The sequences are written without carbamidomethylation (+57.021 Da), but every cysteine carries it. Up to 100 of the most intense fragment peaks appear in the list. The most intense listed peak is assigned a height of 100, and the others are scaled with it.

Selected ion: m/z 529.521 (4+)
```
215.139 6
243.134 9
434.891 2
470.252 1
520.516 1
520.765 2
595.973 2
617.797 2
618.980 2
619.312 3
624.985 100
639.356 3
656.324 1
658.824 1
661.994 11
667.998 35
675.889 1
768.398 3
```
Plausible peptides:
  IESLRAEFQCLEQNHLK	90%
Mods: only the fixed ones | Molecular formula: C91H147N27O29S | Theoretical neutral mass: 2114.0579 Da | Intensity explained: 86% | Cleavages seen: 7 of 16 | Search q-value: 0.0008 | Protein match: RB1-inducible coiled-coil protein 1 (Rb1cc1, Q9ESK9) | Position in protein: 969-985
Peak labels: 215.139 a2, 243.134 b2, 595.973 y14^3, 617.797 b10^2, 624.985 y15^3, 639.356 y5, 658.824 y10^2, 667.998 y16^3, 768.398 y6

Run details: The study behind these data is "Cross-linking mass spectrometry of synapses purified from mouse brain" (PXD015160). The sample is from Mus musculus. Cross-linking mass spectrometry of mouse hippocampal synaptosomes cross-linked with DSSO to map synaptic protein complexes. Three biologically independent replicates were analysed, each fractionated by strong cation exchange. The sample: material: hippocampal synaptosomes; treatment: DSSO cross-linking. Digestion enzyme: trypsin. Note that the data were acquired on LTQ Orbitrap with CID fragmentation.